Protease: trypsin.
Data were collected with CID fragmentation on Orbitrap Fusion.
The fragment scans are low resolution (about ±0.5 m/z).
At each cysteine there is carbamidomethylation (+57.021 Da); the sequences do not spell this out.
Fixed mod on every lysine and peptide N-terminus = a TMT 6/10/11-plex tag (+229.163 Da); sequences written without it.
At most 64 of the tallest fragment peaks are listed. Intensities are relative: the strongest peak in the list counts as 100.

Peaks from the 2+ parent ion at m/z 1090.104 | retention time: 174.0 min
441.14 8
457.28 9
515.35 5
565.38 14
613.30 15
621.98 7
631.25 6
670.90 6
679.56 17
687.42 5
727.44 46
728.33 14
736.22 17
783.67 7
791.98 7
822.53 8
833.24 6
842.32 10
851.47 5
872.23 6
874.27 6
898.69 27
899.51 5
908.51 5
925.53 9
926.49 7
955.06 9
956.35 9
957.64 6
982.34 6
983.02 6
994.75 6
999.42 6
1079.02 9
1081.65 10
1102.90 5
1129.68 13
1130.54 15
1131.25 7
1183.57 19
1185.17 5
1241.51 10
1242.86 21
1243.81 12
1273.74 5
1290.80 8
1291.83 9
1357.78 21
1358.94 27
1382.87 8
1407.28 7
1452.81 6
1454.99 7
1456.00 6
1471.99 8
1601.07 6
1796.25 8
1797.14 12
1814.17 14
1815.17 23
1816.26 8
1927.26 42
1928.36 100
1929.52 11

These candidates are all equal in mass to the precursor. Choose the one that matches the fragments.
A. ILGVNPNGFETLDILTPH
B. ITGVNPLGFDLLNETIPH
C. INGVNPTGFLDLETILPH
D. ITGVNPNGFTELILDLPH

Result: C, INGVNPTGFLDLETILPH. Number of matched b and y ions: 6 for A, 3 for B, 14 for C and 5 for D.

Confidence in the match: high
Peak annotations:
b2	457.28
b4	613.30
b5	727.44
b5 iso1	728.33
y7	822.53
b7-NH3	908.51
b7	925.53
b7 iso1	926.49
b9	1129.68
b10	1242.86
b10 iso1	1243.81
b11	1357.78
b15-NH3	1797.14
b15	1814.17
b16	1927.26